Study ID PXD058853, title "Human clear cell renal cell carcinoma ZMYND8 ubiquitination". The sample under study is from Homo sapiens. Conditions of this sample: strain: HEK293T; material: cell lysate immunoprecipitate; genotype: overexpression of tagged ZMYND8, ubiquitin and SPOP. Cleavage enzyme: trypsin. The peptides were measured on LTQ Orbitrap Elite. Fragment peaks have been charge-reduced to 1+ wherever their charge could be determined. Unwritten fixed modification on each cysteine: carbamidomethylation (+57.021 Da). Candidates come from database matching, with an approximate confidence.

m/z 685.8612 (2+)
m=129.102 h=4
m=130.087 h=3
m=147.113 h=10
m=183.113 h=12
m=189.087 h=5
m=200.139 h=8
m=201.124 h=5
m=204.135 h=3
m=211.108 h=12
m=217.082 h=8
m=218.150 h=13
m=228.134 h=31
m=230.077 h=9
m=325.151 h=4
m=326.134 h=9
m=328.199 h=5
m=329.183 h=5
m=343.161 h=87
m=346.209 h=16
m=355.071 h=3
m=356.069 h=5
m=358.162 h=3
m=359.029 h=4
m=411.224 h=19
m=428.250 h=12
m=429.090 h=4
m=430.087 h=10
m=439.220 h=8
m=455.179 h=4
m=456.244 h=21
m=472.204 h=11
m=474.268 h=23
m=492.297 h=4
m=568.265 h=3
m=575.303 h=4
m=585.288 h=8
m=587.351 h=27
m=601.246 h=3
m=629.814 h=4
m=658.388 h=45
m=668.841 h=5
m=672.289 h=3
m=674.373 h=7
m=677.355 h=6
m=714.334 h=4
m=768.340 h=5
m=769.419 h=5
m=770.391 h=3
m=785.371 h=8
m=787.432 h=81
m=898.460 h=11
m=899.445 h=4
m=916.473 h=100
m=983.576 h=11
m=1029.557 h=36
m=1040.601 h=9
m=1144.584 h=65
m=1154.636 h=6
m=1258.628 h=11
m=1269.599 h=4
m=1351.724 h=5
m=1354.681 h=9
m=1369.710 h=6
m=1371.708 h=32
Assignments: 129.10 -> y1-H2O+, 130.09 -> y1-NH3+, 147.11 -> y1+, 189.09 -> a2+, 204.14 -> y2+, 217.08 -> b2+, 428.25 -> y4-H2O+, 492.30 -> y9++, 575.30 -> y5+, 674.37 -> y6+, 677.36 -> precursor-NH3++, 983.58 -> y9+, 1040.60 -> y10+, 1154.64 -> y11+
Best match: SENGPVLVEELGK
Confidence: 0.85
Other contenders: none of these (0.15)
PTMs: none; Molecular formula: C59H99N15O22; Monoisotopic mass: 1369.7089 Da; Error: -0.8 ppm; Bond coverage: 7 of 12; From protein: OTU domain-containing protein 4 (OTUD4, Q01804); Residues: 310-322; Species: Homo sapiens; Neutral mass: 1369.708 Da; Peptide ends: one end was not made by the enzyme